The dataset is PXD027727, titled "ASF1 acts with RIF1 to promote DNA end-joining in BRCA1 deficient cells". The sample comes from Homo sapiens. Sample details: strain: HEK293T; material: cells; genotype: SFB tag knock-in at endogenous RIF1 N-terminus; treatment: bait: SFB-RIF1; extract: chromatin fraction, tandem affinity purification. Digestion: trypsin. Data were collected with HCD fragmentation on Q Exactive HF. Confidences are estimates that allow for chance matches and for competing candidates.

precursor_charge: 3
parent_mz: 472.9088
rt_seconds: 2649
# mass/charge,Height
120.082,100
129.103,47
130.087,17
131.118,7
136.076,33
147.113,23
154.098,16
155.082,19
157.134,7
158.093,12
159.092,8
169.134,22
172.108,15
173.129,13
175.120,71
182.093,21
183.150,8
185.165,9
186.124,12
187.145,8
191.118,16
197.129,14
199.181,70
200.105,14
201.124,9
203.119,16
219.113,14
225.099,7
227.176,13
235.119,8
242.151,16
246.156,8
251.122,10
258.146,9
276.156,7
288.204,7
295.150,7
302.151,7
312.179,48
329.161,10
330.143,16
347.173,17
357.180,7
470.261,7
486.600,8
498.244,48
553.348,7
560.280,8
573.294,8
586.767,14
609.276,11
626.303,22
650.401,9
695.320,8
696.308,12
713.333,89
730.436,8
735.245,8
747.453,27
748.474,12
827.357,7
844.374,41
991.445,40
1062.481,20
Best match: IIQAFMSQGEHR
Probability correct: 99%
Modified residues: none
Calculated mass: 1415.6980 Da
Error: +4.7 ppm
Backbone bonds with an ion: 9 of 11
Taxon: Homo sapiens
Observed mass: 1415.705 Da
Order not fixed by the main ion series: G9-E10
What each peak is: 175.120 -> y1 | 312.179 -> y2 | 498.244 -> y4 | 626.303 -> y5 | 713.333 -> y6 | 844.374 -> y7 | 991.445 -> y8 | 1062.481 -> y9 | 227.176 -> b2 | 158.093 -> y1-NH3 | 295.150 -> y2-NH3 | 609.276 -> y5-NH3 | 695.320 -> y6-H2O | 696.308 -> y6-NH3 | 827.357 -> y7-NH3 | 586.767 -> y10-H2O++ | 199.181 -> a2 | 172.108 -> int QA-CO | 191.118 -> int AF-CO | 200.105 -> int QA | 219.113 -> int AF | 242.151 -> int IQ | 347.173 -> int QAF | 120.082 -> imm. F